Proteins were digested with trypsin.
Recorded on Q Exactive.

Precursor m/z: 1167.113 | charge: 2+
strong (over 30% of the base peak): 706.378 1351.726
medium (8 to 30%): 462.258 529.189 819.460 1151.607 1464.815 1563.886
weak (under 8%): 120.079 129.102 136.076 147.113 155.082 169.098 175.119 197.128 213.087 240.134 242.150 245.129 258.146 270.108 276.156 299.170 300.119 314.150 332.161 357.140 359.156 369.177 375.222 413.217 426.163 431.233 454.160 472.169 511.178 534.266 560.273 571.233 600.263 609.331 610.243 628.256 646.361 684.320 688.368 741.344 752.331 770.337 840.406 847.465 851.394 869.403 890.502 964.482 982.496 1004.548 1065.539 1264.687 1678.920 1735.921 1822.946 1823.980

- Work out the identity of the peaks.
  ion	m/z
y1 +K	147.11
y2 +E	276.16
y3 +V	375.22
y4 +S	462.26
y5 +F	609.33
y6 +P	706.38
y7 +L	819.46
y8 +A	890.50
y9 +N	1004.55
y10 +F	1151.61
y11 +I	1264.69
y12 +S	1351.73
y13 +I	1464.82
y14 +V	1563.89
y15 +D	1678.92
y16 +G	1735.92
y17 +S	1822.95
b3 +AAV	242.15
b4 +G	299.17
b9	770.34
b10 +V	869.40
b11 +I	982.50
y1-H2O	129.10
y2-H2O	258.15
y6-H2O	688.37
b9-H2O	752.33
b10-H2O	851.39
b11-H2O	964.48
internal GP	155.08
internal PD	213.09
internal PF	245.13
internal GPD	270.11
internal PDS	300.12
internal PFS-H2O	314.15
internal PFS	332.16
internal GPDS	357.14
internal SGDV	359.16
internal VGPD	369.18
internal PFSV	431.23
internal PDSGD	472.17
internal PFSVE	560.27
internal PDSGDV	571.23
immonium F	120.08

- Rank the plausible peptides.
  AAVGPDSGDVISIFNALPFSVEK (99%)

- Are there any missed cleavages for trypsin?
  The peptide contains none.